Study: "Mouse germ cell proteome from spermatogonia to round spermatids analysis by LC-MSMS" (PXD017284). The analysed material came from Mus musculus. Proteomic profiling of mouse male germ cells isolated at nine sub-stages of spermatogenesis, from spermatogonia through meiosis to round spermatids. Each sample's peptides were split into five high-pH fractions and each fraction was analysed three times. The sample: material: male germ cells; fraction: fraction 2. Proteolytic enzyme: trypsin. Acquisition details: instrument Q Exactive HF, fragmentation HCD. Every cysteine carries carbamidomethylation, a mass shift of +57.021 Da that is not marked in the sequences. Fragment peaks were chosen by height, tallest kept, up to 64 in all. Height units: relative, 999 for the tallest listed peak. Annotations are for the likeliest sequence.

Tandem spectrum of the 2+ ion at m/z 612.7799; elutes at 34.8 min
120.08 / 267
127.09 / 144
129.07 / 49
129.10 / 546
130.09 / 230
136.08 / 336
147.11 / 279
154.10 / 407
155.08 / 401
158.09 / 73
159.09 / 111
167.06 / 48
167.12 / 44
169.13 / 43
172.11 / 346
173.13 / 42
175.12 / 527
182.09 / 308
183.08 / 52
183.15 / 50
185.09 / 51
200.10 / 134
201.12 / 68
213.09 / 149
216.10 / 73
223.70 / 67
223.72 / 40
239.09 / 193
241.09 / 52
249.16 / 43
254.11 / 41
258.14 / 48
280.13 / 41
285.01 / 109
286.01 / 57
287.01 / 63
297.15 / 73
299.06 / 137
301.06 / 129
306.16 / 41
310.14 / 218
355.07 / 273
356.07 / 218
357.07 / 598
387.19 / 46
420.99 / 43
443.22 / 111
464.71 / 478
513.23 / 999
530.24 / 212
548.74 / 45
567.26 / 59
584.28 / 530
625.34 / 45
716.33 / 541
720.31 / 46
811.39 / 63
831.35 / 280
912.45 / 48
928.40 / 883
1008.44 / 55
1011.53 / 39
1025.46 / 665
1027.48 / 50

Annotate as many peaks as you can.
175.12 = y1 | 306.16 = y2 | 443.22 = y3 | 530.24 = y4 | 716.33 = y5 | 831.35 = y6 | 928.40 = y7 | 464.71 = y7++ | 1025.46 = y8 | 513.23 = y8++ | 200.10 = b2 | 297.15 = b3 | 158.09 = y1-NH3 | 1008.44 = y8-NH3 | 182.09 = b2-H2O | 183.08 = b2-NH3 | 280.13 = b3-NH3 | 172.11 = a2 | 185.09 = internal-PD-CO | 213.09 = internal-PD | 310.14 = internal-PPD | 159.09 = immonium W

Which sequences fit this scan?
1. QAPPDWSHMR | confident, 99%

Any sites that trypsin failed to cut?
Missed cleavages: none.